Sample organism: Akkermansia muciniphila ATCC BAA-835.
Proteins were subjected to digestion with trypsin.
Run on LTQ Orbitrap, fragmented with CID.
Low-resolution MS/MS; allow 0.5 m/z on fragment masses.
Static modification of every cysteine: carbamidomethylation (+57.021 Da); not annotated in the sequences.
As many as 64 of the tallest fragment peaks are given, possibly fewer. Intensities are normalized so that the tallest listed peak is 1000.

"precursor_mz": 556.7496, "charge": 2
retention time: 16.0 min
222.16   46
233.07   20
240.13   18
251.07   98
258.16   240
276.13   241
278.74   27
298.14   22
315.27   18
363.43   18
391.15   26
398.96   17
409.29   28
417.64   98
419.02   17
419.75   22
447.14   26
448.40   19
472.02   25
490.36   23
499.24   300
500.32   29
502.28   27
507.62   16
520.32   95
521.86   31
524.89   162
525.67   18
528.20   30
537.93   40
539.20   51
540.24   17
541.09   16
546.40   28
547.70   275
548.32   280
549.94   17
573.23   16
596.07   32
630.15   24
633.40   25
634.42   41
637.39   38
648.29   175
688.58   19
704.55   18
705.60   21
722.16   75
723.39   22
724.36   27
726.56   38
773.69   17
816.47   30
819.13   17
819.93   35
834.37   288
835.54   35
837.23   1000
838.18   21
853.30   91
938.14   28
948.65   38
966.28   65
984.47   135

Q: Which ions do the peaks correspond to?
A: 276.13 [y2 +EK] | 391.15 [y3 +D] | 520.32 [y4 +E] | 648.29 [y5 +K] | 834.37 [y6 +W] | 417.64 [y6 2+] | 499.24 [y7 2+ +Y] | 722.16 [b5] | 837.23 [b6 +D] | 966.28 [b7 +E] | 258.16 [y2-H2O] | 502.28 [y4-H2O] | 816.47 [y6-H2O] | 447.14 [b3-H2O] | 251.07 [a2] | 547.70 [parent-H2O 2+] | 835.54 [y6 13C] | 838.18 [b6 13C]

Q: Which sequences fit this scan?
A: DYWKEDEK - firm, 99%

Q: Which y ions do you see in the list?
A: y2, y3, y4, y5, y6 and y7.

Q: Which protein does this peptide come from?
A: Glycoside hydrolase family 31 (Amuc_1008, B2UQU9), residues 290 to 297.

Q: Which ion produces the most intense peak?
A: Peak m/z 837.23 -> b6: the first 6 residues (DYWKED), charge 1+.